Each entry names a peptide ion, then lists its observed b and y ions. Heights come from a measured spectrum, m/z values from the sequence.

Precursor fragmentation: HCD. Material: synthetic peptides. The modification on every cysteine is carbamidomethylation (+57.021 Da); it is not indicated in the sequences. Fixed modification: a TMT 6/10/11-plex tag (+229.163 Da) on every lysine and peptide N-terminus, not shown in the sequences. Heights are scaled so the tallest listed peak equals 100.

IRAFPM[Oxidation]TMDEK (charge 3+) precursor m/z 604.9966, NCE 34
250.181; 15 <b2(2+)> / 285.700; 11 <b3(2+)> / 343.254; 7 <b1> / 359.234; 22 <b4(2+)> / 376.197; 4 <y4(2+)> / 376.276; 56 <y1> / 407.760; 26 <b5(2+)> / 481.278; 19 <b6(2+)> / 505.318; 93 <y2> / 531.802; 15 <b7(2+)>
548.764; 11 <y7(2+)> / 597.322; 11 <b8(2+)> / 620.345; 100 <y3> / 654.836; 30 <b9(2+)> / 717.461; 15 <b4> / 751.386; 63 <y4> / 852.433; 33 <y5>

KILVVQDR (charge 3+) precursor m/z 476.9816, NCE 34
175.119; 100 <y1> / 290.146; 3 <y2> / 294.218; 34 <b1(2+)> / 350.760; 30 <b2(2+)> / 407.302; 60 <b3(2+)> / 418.204; 3 <y3> / 456.836; 67 <b4(2+)> / 506.370; 39 <b5(2+)> / 517.273; 10 <y4> / 570.399; 13 <b6(2+)>
587.428; 1 <b1> / 616.341; 11 <y5> / 627.913; 53 <b7(2+)> / 729.425; 8 <y6> / 813.596; 1 <b3> / 842.509; 6 <y7> / 912.665; 2 <b4>

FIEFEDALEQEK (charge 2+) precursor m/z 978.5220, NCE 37
376.276; 56 <y1> / 377.239; 100 <b1> / 490.323; 44 <b2> / 505.318; 29 <y2> / 619.365; 72 <b3> / 633.377; 39 <y3> / 762.419; 31 <y4> / 766.434; 24 <b4> / 790.406; 1 <y11(2+)> / 875.504; 19 <y5>
895.476; 24 <b5> / 946.541; 46 <y6> / 1010.503; 82 <b6> / 1061.568; 19 <y7> / 1081.540; 41 <b7> / 1190.610; 12 <y8> / 1194.624; 22 <b8> / 1323.667; 21 <b9> / 1337.679; 20 <y9> / 1451.726; 8 <b10>
1466.721; 15 <y10> / 1579.805; 13 <y11> / 1580.768; 11 <b11>

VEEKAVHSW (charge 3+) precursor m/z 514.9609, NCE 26
205.097; 7 <y1> / 292.129; 25 <y2> / 429.188; 10 <y3> / 472.794; 4 <b4(2+)> / 508.313; 26 <b5(2+)> / 557.847; 100 <b6(2+)> / 587.324; 1 <b3> / 626.377; 69 <b7(2+)> / 669.893; 9 <b8(2+)> / 1114.687; 1 <b6>

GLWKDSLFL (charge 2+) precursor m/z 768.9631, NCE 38
279.170; 5 <y2> / 287.192; 12 <b1> / 400.276; 15 <b2> / 472.310; 9 <b4(2+)> / 529.824; 100 <b5(2+)> / 573.340; 56 <b6(2+)> / 586.355; 9 <b3> / 629.882; 46 <b7(2+)> / 703.416; 31 <b8(2+)> / 951.571; 8 <y6>
1058.640; 2 <b5> / 1137.651; 7 <y7> / 1145.672; 2 <b6> / 1250.735; 4 <y8>